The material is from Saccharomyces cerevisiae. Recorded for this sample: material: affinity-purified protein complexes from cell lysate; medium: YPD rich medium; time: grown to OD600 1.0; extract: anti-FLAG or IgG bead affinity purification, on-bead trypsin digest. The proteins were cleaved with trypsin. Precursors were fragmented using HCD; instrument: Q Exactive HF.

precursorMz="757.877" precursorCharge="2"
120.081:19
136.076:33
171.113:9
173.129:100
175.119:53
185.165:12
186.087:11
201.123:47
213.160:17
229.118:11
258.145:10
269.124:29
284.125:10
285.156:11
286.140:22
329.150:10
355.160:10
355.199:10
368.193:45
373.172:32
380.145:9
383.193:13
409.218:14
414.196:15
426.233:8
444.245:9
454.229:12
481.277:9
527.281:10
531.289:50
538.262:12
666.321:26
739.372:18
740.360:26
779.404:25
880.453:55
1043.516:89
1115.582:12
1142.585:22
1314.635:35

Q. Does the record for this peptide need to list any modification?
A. No, none.

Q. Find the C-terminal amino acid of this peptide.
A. Arginine (R)

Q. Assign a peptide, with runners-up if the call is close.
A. SLGDVYTIQESFR
ID confidence: 0.99
Other possibilities: nothing close

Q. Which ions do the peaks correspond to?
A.
| m/z | ion |
|---|---|
| 120.081 | imm F |
| 136.076 | imm Y |
| 171.113 | int LG |
| 173.129 | a2 |
| 175.119 | y1 |
| 201.123 | b2 |
| 258.145 | b3 |
| 286.140 | int LGD |
| 355.160 | b4-18 |
| 373.172 | b4 |
| 409.218 | y3 |
| 454.229 | b5-18 |
| 538.262 | y4 |
| 666.321 | y5 |
| 779.404 | y6 |
| 880.453 | y7 |
| 1043.516 | y8 |
| 1142.585 | y9 |
| 1314.635 | y11 |

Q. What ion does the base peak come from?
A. The peak at m/z 173.129 is a2: the first 2 residues (SL), charge 1+, minus CO.